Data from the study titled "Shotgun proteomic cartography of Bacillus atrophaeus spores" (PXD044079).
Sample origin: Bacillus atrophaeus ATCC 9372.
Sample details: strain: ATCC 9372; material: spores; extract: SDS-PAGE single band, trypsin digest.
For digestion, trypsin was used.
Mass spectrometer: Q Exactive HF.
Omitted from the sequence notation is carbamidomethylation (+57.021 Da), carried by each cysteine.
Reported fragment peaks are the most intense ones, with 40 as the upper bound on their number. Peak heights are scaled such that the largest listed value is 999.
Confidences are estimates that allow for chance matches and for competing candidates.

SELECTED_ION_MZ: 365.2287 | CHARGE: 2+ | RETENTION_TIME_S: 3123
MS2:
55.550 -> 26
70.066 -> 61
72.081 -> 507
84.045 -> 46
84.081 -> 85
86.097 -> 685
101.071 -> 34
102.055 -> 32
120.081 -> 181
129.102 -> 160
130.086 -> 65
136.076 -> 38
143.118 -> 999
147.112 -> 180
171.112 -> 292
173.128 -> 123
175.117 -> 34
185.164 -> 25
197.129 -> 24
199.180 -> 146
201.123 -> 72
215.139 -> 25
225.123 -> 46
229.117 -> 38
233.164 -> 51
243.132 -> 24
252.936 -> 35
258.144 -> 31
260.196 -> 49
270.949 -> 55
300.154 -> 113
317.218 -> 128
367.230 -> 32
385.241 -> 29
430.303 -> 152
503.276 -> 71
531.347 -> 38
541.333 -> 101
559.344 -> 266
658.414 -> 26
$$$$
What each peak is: 143.118 [a2]; 86.097 [Imm-L/I]; 72.081 [Imm-V]; 171.112 [b2]; 559.344 [y5]; 147.112 [y1]; 129.102 [y1-H2O]; 430.303 [y4]; 317.218 [y3]; 300.154 [b3]; 541.333 [y5-H2O]; 84.081 [Imm-K-NH3]; 201.123 [internal VE-CO]; 130.086 [y1-NH3]; 260.196 [y2]; 84.045 [Imm-E-H2O]; 225.123 [internal EL-H2O]; 229.117 [internal VE]; 102.055 [Imm-E]; 658.414 [y6]; 215.139 [internal EL-CO]; 243.132 [internal EL]
ID: AVELGLK (0.75); or AVELGIK (0.25)
Measured neutral mass: 728.443 Da